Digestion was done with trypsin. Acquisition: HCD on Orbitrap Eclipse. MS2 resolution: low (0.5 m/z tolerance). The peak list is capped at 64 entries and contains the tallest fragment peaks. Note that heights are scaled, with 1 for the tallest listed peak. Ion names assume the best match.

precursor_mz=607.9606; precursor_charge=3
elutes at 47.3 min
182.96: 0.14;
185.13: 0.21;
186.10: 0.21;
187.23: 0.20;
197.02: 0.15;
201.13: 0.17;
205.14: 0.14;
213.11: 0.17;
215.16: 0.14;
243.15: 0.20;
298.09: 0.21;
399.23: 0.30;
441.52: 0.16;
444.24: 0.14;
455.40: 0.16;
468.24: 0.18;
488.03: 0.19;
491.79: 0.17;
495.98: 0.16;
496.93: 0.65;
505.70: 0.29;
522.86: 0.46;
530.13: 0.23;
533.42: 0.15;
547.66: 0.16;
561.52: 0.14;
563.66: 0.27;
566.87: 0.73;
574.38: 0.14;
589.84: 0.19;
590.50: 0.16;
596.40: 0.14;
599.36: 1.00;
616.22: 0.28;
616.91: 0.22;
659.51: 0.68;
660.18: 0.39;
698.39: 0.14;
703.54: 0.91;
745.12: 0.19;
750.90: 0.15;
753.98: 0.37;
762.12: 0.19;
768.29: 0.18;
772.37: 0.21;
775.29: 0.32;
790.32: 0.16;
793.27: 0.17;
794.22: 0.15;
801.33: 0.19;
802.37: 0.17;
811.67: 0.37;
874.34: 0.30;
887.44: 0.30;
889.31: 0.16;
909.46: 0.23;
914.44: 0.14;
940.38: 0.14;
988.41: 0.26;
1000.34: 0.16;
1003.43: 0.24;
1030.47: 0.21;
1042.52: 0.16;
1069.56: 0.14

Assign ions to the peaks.
  530.13 y4
  659.51 y5 +E
  772.37 y6 +I
  887.44 y7 +D
  444.24 y7²⁺
  566.87 y10²⁺ +GGM
  616.22 y11²⁺ +V
  660.18 y12²⁺ +S
  753.98 y14²⁺ +TS
  811.67 y15²⁺ +D
  201.13 b2 +EA
  468.24 b10²⁺
  182.96 b2-H2O
  298.09 b3-H2O
  399.23 y3-H2O or b4-H2O
  703.54 y13²⁺ or b14²⁺

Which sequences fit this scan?
EADTSSVGGMDIELNRK
P(correct): 99%

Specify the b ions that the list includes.
b2 and b10.